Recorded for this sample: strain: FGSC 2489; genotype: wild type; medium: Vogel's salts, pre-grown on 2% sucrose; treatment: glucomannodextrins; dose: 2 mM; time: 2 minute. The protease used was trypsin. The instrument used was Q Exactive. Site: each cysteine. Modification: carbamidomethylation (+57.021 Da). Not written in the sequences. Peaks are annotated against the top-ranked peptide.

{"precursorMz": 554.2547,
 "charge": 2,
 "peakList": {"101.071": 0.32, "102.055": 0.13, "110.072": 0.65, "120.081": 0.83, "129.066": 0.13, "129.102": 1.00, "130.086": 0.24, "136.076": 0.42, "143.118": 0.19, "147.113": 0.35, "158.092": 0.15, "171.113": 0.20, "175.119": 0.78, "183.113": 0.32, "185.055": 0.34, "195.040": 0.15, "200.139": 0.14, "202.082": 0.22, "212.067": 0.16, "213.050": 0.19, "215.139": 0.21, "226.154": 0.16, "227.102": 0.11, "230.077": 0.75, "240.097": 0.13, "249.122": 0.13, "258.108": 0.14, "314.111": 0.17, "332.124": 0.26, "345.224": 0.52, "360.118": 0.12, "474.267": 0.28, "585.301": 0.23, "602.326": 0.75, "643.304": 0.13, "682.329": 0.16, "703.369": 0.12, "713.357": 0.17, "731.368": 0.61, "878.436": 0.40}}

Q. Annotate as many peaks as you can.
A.
mz,ion
175.12,y1
345.22,y3
474.27,y4
602.33,y5
731.37,y6
878.44,y7
230.08,b2
158.09,y1-17
585.30,y5-17
713.36,y6-18
212.07,b2-18
213.05,b2-17
360.12,b3-17
202.08,a2
143.12,int GI-28
171.11,int GI
240.10,int EQ-18
258.11,int EQ
101.07,imm Q
102.06,imm E
120.08,imm F

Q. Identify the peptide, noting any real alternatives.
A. DNFEQEGIR [99%]

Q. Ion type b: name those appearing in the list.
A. b2.

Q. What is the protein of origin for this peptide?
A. Small ribosomal subunit protein mS42 (rsm26, Q7S2H6), residues 51 to 59.

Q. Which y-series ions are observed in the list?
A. y1, y3, y4, y5, y6 and y7.

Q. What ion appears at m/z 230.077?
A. The signal at m/z 230.077 corresponds to b2, namely the first 2 residues (DN), charge 1+.